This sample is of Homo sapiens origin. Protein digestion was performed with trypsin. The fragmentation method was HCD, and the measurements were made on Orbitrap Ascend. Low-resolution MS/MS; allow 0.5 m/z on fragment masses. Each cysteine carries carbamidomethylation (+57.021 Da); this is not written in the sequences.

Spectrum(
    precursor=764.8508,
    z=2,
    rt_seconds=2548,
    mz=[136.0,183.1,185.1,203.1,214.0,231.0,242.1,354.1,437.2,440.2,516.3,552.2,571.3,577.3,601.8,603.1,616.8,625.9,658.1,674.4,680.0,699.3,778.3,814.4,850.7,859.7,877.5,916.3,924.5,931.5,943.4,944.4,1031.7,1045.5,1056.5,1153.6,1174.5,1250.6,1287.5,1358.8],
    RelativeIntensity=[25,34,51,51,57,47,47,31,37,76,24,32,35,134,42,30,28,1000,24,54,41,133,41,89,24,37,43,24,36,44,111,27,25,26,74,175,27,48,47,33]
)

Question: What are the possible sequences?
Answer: YDPPLEDGAMPSAR(+10.01) (confidence 0.99)

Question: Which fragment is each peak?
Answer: [(625.9, "y_12++"), (1153.6, "y_11"), (577.3, "y_11++"), (699.3, "y_7"), (943.4, "y_9"), (814.4, "y_8"), (440.2, "y_4"), (1056.5, "y_10"), (185.1, "y_1"), (1250.6, "y_12"), (571.3, "y_5"), (616.8, "y_12-H2O++"), (944.4, "y_9 iso1")]